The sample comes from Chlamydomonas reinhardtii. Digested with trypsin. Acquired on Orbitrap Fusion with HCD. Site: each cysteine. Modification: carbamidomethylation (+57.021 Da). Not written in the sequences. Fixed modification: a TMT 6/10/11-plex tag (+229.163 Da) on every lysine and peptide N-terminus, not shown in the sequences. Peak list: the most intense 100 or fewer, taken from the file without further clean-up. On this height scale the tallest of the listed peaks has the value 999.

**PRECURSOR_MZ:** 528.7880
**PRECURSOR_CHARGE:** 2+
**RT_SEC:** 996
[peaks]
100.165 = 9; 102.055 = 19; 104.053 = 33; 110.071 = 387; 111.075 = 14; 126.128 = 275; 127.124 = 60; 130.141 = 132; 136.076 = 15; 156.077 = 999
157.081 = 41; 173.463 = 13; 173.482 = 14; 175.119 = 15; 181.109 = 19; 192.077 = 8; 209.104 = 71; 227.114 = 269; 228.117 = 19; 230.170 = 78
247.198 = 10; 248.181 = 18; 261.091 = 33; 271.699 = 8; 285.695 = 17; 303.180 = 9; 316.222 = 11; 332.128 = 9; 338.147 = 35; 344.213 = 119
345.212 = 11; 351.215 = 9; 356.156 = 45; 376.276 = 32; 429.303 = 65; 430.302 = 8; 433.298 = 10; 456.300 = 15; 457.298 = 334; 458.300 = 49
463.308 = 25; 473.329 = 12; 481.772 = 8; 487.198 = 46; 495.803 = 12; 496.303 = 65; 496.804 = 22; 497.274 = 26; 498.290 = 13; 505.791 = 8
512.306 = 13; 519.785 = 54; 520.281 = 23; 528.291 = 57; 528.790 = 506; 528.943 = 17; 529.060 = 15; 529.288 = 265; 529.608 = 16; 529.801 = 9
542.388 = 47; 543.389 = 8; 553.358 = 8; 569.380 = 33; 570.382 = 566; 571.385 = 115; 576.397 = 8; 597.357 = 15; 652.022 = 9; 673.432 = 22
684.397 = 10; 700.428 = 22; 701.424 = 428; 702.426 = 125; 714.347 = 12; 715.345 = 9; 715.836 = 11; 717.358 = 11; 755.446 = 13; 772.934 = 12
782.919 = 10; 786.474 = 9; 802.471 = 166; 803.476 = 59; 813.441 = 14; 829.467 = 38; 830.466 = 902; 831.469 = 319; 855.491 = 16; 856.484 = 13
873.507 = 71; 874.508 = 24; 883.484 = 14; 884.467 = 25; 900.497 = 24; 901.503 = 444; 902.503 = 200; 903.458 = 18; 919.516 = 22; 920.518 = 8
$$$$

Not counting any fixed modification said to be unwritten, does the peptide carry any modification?
No.

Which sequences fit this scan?
  NLIMEAH (99%)

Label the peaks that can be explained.
immonium E at 102.06, immonium M at 104.05, immonium H at 110.07, immonium H M+1 at 111.08, reporter at 126.13, reporter at 127.12, reporter at 130.14, y1 at 156.08, y1 M+1 at 157.08, y2-H2O at 209.10, y2 at 227.11, y2 M+1 at 228.12, cleaved tag at 230.17, internal ME at 261.09, a1 at 316.22, internal MEA at 332.13, y3-H2O at 338.15, b1 at 344.21, y3 at 356.16, a2 at 429.30, a2 M+1 at 430.30, b2 at 457.30, b2 M+1 at 458.30, y4 at 487.20, prec-H2O++ at 519.79, prec++ at 528.79, prec++ M+1 at 529.29, a3 at 542.39, a3 M+1 at 543.39, b3-NH3 at 553.36, b3 at 570.38, b3 M+1 at 571.39, a4 at 673.43, b4-NH3 at 684.40, b4 at 701.42, b4 M+1 at 702.43, a5 at 802.47, a5 M+1 at 803.48, b5-NH3 at 813.44, b5 at 830.47, b5 M+1 at 831.47, a6 at 873.51, a6 M+1 at 874.51, b6-H2O at 883.48, b6 at 901.50, b6 M+1 at 902.50